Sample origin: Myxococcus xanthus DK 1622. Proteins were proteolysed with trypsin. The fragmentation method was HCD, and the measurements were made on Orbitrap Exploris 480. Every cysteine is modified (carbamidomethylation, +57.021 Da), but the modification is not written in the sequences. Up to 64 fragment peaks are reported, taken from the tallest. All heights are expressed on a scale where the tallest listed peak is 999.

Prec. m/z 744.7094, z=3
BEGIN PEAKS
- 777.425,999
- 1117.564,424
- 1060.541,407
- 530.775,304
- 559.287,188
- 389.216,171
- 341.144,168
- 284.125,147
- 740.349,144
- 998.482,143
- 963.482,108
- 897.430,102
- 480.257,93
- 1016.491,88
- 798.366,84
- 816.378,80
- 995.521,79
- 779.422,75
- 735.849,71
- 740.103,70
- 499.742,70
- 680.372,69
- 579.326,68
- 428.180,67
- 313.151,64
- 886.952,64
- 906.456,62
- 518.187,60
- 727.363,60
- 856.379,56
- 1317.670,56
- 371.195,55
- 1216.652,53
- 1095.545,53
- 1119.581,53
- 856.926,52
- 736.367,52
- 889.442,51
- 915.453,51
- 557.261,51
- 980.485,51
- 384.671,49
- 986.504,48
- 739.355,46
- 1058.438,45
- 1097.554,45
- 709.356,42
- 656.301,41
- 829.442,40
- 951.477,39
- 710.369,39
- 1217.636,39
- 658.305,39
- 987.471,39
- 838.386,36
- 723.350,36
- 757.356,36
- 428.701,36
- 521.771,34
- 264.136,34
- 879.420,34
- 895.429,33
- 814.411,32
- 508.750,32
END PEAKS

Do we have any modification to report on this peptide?
No modifications to list.

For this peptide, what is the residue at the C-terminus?
That is arginine (R).

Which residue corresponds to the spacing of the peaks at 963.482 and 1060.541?
The difference is 97.059, which corresponds to proline (P), residue mass 97.053.

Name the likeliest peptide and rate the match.
AAVEGETGTVTVGPGEPTVSAFR
Assignment confidence: 99%
Other candidates: -

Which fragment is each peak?
- 284.125: internal PGE
- 341.144: internal GPGE
- 371.195: b4+
- 389.216: y7++
- 480.257: y4+
- 521.771: y10-H2O++
- 530.775: y10++
- 557.261: b6+
- 559.287: y11++
- 579.326: y5+
- 658.305: b7+
- 680.372: y6+
- 777.425: y7+
- 798.366: b9-H2O+
- 816.378: b9+
- 829.442: y17-H2O++
- 889.442: y8-NH3+
- 897.430: b10-H2O+
- 906.456: y8+
- 915.453: b10+
- 963.482: y9+
- 987.471: y20-NH3++
- 998.482: b11-H2O+
- 1016.491: b11+
- 1060.541: y10+
- 1097.554: b12-H2O+
- 1117.564: y11+
- 1216.652: y12+
- 1317.670: y13+

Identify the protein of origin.
Uncharacterized protein (MXAN_1099, Q1DDB4), residues 288 to 310.

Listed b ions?
b4, b6, b7, b9, b10 and b11.

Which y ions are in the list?
y4, y5, y6, y7, y8, y9, y10, y11, y12 and y13.